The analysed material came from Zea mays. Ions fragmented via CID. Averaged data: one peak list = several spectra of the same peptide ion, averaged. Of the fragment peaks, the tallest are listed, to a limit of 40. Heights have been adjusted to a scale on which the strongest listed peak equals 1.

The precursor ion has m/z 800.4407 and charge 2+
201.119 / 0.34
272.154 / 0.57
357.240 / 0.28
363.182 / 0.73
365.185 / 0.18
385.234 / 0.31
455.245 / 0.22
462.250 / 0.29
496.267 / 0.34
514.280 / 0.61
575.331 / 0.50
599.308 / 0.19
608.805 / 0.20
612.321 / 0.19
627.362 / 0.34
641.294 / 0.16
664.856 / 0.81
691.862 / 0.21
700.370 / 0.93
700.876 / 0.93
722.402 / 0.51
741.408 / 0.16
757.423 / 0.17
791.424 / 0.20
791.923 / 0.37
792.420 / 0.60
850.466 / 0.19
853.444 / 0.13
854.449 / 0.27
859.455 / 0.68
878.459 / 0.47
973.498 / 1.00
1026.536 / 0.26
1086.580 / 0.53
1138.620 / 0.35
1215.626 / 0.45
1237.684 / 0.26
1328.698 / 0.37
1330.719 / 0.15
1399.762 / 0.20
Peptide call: SLALELNHFLVSEK
Estimated confidence: 99%
Competing matches: none close
Formula: C73H118N18O22
Calculated monoisotopic mass: 1598.8668 Da
Bonds covered: 10 of 13
Taxon: Zea mays
Ions assigned:
363.182 y3
462.250 y4
575.331 y5
722.402 y6
859.455 y7
973.498 y8
1086.580 y9
1215.626 y10
1328.698 y11
664.856 y11^2
1399.762 y12
700.370 y12^2
201.119 b2
272.154 b3
385.234 b4
514.280 b5
627.362 b6
741.408 b7
878.459 b8
1138.620 b10
1237.684 b11
599.308 y10-H2O^2
691.862 y12-NH3^2
496.267 b5-H2O
357.240 a4
850.466 a8
791.424 p-H2O^2
791.923 p-NH3^2
365.185 LNH internal
700.876 y12^2 isotope
792.420 p-NH3^2 isotope